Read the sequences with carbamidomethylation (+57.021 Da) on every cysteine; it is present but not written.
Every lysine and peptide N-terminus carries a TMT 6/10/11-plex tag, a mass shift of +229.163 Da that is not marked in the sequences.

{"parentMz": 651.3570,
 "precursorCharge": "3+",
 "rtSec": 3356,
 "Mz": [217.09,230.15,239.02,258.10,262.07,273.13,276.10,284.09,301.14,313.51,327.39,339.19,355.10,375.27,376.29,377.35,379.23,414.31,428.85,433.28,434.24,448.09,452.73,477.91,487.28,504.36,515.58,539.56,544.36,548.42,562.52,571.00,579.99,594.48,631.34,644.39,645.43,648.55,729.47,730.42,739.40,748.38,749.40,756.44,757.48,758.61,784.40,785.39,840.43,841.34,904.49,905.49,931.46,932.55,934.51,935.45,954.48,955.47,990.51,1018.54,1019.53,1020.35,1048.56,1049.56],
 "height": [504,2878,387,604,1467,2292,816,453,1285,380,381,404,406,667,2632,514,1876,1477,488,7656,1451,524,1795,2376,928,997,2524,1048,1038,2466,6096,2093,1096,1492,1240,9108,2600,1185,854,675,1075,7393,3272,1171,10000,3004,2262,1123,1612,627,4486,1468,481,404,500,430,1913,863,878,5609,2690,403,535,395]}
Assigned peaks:
ion	m/z
y2^2	217.09
b1	301.14
y1	376.29
y1+i	377.35
b2	414.31
y2	433.28
y2+i	434.24
b6^2	452.73
a3	487.28
y3-H2O	544.36
y3	562.52
y4-H2O	631.34
b4	644.39
b4+i	645.43
a5	729.47
b5-H2O	739.40
y5	748.38
y5+i	749.40
b5	757.48
b5+i	758.61
b6	904.49
b6+i	905.49
y6	934.51
b7	1018.54
b7+i	1019.53
y7	1048.56
y7+i	1049.56
Rank 1: ALTELM[+15.9949]NWVSEGK
Certainty: confident, 99%
PTMs: oxidation on M6
Matched intensity: 65%
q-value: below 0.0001
Taxon: Mus musculus
Order taken from the database: T3-E4, V9-S10

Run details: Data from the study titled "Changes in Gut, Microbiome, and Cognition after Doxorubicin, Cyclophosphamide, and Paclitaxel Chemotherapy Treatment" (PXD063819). The analysed material came from Mus musculus. Digestion was done with trypsin. Instrument: Orbitrap Eclipse. Expect fragment mass errors of up to 0.5 m/z.